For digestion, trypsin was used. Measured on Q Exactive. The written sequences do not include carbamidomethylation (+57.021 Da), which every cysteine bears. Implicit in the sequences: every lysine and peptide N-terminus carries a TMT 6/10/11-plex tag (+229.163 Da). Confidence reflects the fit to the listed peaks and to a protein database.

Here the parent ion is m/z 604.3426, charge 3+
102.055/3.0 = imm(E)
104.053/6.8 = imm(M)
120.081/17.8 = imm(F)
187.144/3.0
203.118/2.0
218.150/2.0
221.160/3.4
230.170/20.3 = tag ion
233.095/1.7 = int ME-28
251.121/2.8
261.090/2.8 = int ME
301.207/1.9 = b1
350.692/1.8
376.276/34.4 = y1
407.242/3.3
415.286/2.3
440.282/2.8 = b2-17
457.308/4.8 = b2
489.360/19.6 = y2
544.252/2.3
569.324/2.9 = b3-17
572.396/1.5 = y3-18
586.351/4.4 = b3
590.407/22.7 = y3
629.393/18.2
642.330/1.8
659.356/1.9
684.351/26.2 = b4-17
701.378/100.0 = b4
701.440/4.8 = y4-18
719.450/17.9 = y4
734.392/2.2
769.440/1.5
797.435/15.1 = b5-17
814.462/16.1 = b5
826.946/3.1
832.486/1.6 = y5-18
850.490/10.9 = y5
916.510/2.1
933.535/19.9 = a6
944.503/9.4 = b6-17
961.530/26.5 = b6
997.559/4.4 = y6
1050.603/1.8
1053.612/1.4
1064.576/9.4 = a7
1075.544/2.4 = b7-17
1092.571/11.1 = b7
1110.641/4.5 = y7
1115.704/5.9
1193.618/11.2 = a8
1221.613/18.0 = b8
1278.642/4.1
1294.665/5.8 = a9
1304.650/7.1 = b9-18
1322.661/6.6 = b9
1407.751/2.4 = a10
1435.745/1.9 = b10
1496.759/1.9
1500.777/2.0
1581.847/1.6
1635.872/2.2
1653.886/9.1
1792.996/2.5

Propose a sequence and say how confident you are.
AREDIFMETLK
Estimated confidence: 99%

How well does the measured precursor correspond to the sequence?
-0.3 ppm, based on a calculated m/z of 604.3428.

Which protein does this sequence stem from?
Zinc-alpha-2-glycoprotein (AZGP1, P25311), residues 92 to 102.

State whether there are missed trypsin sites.
Cleavage was missed after R2, for a total of 1.